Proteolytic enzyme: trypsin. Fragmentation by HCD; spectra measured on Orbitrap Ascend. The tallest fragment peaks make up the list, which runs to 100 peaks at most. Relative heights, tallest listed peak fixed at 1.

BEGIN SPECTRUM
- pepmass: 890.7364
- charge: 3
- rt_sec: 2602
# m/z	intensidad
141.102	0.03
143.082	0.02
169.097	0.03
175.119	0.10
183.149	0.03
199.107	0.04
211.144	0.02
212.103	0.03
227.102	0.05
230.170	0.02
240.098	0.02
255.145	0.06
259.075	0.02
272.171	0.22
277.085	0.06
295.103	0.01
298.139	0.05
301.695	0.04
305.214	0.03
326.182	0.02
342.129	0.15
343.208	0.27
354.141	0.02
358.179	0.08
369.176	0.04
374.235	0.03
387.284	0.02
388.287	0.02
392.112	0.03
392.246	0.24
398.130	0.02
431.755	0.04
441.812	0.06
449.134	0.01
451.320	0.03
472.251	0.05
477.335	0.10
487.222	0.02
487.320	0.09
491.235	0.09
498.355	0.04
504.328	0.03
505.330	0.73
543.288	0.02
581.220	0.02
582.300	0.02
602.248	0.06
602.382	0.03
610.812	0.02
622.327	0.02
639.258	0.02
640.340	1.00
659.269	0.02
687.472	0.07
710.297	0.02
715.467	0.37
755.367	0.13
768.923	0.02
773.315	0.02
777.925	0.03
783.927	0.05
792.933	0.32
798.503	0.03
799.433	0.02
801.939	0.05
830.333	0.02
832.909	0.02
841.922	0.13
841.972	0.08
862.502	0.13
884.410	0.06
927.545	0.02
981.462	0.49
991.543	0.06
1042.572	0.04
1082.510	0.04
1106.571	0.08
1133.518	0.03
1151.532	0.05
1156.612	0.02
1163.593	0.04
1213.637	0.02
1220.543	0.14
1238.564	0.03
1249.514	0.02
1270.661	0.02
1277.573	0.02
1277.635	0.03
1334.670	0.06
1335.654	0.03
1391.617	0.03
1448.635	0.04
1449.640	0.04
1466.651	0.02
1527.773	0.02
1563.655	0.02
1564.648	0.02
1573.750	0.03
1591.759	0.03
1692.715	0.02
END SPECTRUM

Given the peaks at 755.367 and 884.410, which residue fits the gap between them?
The gap comes to 129.043. The residue that fits is glutamate (E), residue mass 129.043.

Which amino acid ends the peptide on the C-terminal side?
R = arginine.

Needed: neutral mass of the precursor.
With 1.00728 as the proton mass, (m/z − 1.00728) × 3 = 2669.187 Da.

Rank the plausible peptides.
[TMTpro]-SIPIM[Oxidation]EDGGGGSS[Phospho]TPEDPAEAPR [0.85]; else [TMTpro]-SIPIM[Oxidation]EDGGGGSST[Phospho]PEDPAEAPR [0.10]

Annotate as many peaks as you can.
y6 at 640.340, b2 at 505.330, y9 at 981.462, b4 at 715.467, y3 at 343.208, b1 at 392.246, y2 at 272.171, internal PED at 342.129, b5 at 862.502, y7 at 755.367, a2 at 477.335, y1 at 175.119, b2-18 at 487.320, y9^2 at 491.235, internal PIM[Oxidation] at 358.179, b7 at 1106.571, a4 at 687.472, y2-17 at 255.145, b6 at 991.543, internal PIM[Oxidation]ED at 602.248, internal M[Oxidation]E at 277.085, y8 at 884.410, internal PE at 227.102, y11-98 at 1151.532, y4 at 472.251, internal PAE at 298.139, y10 at 1082.510, b8 at 1163.593, internal TP at 199.107, b7-64 at 1042.572, internal PAEA at 369.176, internal IP-28 at 183.149, b3 at 602.382, internal PA at 169.097, internal M[Oxidation]ED at 392.112, b10 at 1277.635, cleaved tag at 305.214, b5-64 at 798.503, y12-98 at 1238.564, b14-98 at 1591.759, internal PA-28 at 141.102, y5 at 543.288, internal PEDPAE at 639.258, b11-64 at 1270.661, internal PIM[Oxidation]E at 487.222, internal IP at 211.144, b9-64 at 1156.612, internal PIM[Oxidation]EDG at 659.269, internal M[Oxidation]E-18 at 259.075, b6-64 at 927.545, y16-98 at 1466.651, y3-17 at 326.182, y6-18 at 622.327, y11 at 1249.514, b10-64 at 1213.637, internal M[Oxidation]EDG at 449.134